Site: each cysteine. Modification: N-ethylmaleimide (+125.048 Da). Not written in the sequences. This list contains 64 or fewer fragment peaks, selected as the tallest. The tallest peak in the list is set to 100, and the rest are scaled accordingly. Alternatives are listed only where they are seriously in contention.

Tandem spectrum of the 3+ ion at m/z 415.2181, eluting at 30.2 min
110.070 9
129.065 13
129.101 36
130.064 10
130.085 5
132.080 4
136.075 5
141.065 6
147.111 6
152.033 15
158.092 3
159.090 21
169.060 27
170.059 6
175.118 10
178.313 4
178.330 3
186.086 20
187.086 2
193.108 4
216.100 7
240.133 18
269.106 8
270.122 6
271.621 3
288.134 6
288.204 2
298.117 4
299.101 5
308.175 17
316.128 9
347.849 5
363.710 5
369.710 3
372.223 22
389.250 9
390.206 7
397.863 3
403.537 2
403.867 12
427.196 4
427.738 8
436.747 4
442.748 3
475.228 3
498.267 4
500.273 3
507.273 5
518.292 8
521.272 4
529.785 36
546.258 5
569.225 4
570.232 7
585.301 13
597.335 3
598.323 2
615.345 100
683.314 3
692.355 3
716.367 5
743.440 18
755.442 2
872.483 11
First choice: GQWEKPETLR
Estimated probability: 0.99
Precursor error: -2.6 ppm; Matched intensity: 59%; Cleavages seen: 8 of 9; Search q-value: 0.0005; Order not fixed by the main ion series: G1-Q2
Fragment ions: [(158.092, "a2"), (159.090, "Imm-W"), (169.060, "b2-NH3"), (175.118, "y1"), (186.086, "b2"), (288.134, "int(WE-CO)"), (288.204, "y2"), (298.117, "int(WE-H2O)"), (308.175, "y5²⁺"), (316.128, "int(WE)"), (363.710, "y6-NH3²⁺"), (372.223, "y6²⁺"), (389.250, "y3"), (427.738, "y7-H2O²⁺"), (436.747, "y7²⁺"), (518.292, "y4"), (521.272, "y8-NH3²⁺"), (529.785, "y8²⁺"), (585.301, "y9-NH3²⁺"), (597.335, "y5-H2O"), (598.323, "y5-NH3"), (615.345, "y5"), (743.440, "y6"), (872.483, "y7")]

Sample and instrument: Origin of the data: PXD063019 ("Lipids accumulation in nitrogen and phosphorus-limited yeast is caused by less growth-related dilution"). The study covers Yarrowia lipolytica and Rhodotorula toruloides. The sample: strain: IFO0880; material: cells; method: label-free data-dependent acquisition, Orbitrap Fusion Lumos. The proteins had been digested by trypsin. The technique used to fragment the peptides was HCD.